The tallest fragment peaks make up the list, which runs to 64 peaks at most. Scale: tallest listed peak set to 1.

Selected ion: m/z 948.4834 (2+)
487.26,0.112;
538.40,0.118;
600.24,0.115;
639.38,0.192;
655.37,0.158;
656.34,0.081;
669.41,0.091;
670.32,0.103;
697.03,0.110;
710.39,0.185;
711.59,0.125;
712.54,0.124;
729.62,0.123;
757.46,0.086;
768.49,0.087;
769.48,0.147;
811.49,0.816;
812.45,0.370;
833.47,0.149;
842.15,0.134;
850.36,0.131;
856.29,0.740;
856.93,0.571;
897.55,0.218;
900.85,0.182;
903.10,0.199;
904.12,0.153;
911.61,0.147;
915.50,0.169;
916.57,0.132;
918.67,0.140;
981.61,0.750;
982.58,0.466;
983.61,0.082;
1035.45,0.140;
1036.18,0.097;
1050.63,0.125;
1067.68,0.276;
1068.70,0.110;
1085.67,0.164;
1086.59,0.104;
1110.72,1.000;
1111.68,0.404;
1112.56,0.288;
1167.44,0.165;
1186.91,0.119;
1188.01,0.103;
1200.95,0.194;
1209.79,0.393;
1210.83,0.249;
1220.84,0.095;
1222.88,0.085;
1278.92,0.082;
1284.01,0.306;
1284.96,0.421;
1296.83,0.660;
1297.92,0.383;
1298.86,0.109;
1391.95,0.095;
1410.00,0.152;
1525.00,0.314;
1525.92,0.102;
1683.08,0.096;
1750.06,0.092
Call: VNSADLSVEGITATDYLK
Match confidence: almost certain
Chemical formula: C82H134N20O31
Calculated monoisotopic mass: 1894.9524 Da
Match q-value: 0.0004
Measured neutral mass: 1894.952 Da
Order not shown by the fragments: V1-N2, S3-A4, G10-I11, D15-L17
Annotated peaks:
  1110.72 y10
  811.49 y7
  981.61 y9
  1296.83 y12
  982.58 y9 isotope
  1111.68 y10 isotope
  1209.79 y11
  1297.92 y12 isotope
  812.45 y7 isotope
  1525.00 y14
  1067.68 b11-H2O
  1210.83 y11 isotope
  897.55 b9-H2O
  639.38 y5
  710.39 y6
  915.50 b9
  1085.67 b11
  1410.00 y13
  769.48 b8-NH3
  842.15 y16²⁺
  538.40 y4
  600.24 b6
  487.26 b5
  1068.70 b11-H2O isotope
  1086.59 b11 isotope
  670.32 b7-NH3
  1525.92 y14 isotope
  1683.08 y16
  1750.06 b17
  669.41 b7-H2O
  768.49 b8-H2O

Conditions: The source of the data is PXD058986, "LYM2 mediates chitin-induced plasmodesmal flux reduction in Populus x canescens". The sample analysed here came from Populus tremula x Populus alba. The study asks whether poplar LYM2 paralogs and PcLYM2-2 splice variants are made as proteins and bind chitin. Leaf protein extracts of soil-grown grey poplar were enriched on chitin magnetic beads, and the pull-downs were separated by SDS-PAGE, digested in-gel and analysed by LC-MS/MS; there is no control group. Cleavage enzyme: trypsin. MS/MS acquired on LTQ Orbitrap Velos. Fragment tolerance: 0.5 m/z.